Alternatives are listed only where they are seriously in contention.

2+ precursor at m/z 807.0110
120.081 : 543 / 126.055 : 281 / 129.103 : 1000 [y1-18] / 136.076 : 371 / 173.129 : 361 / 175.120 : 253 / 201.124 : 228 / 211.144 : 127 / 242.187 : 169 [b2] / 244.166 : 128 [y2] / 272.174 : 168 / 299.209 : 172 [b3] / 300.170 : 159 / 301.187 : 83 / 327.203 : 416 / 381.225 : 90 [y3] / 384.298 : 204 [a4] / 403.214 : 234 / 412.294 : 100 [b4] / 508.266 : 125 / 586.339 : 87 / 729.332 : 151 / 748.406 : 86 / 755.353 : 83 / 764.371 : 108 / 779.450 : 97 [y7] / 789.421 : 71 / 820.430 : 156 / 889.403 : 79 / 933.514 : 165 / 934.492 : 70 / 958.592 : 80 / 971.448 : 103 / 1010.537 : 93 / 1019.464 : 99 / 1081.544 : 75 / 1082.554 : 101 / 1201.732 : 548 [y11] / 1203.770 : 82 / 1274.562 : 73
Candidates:
- LKGIPILVGLLDHPK	90%
Intensity explained: 33%
Backbone bonds with an ion: 6 of 14
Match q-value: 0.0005
Observed mass: 1612.007 Da
Order not shown by the fragments: L1-K2, P5-V8, G9-D12, P14-K15

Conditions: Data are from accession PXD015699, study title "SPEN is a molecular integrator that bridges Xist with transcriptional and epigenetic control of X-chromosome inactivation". The sample was taken from Mus musculus. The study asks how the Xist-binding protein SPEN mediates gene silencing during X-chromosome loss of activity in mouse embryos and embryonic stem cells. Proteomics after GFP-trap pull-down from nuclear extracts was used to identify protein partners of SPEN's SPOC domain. Conditions of this sample: material: nuclear extract; extract: GFP-trap immunoprecipitate. The digest was prepared with trypsin. Measured on Q Exactive HF-X (HCD).